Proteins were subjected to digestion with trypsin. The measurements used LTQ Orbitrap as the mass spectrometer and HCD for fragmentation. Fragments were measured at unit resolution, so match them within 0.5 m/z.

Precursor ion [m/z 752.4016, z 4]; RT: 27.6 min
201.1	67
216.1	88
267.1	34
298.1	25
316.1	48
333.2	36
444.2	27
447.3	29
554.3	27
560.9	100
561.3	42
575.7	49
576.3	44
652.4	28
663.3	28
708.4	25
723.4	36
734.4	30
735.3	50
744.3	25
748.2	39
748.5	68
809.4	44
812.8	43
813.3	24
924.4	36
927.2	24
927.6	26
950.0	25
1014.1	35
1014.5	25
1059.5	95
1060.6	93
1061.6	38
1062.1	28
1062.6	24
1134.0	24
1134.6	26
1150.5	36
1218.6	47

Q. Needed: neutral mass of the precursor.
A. In daltons, 3005.577, from (m/z − 1.00728) × 4.

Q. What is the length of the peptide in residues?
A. The peptide is 28 residues long.

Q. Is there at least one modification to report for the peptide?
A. Negative.

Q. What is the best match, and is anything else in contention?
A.
  EVSKKPASGPGAVVRPPKAPEDFSQNWK	0.99

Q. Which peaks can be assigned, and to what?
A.
- 201.1: a2
- 298.1: b3-H2O
- 316.1: b3
- 333.2: y2
- 444.2: b4
- 447.3: y3
- 554.3: b5-H2O
- 575.7: y9++
- 652.4: b6-NH3 or b20+++
- 708.4: y19+++
- 723.4: b7-NH3 or b15-H2O++
- 748.2: p-H2O++++
- 809.4: y6
- 812.8: y23+++
- 924.4: y7
- 927.2: y26+++
- 1062.1: y19++
- 1134.0: y21++
- 1150.5: y9
- 1218.6: y23++

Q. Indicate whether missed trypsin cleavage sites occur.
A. Cleavage was missed after K4 and K18, for a total of 2.

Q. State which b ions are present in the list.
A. b3 and b4.

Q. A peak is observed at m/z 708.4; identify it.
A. m/z 708.4 is due to y19+++, that is, the last 19 residues (PGAVVRPPKAPEDFSQNWK), charge 3+.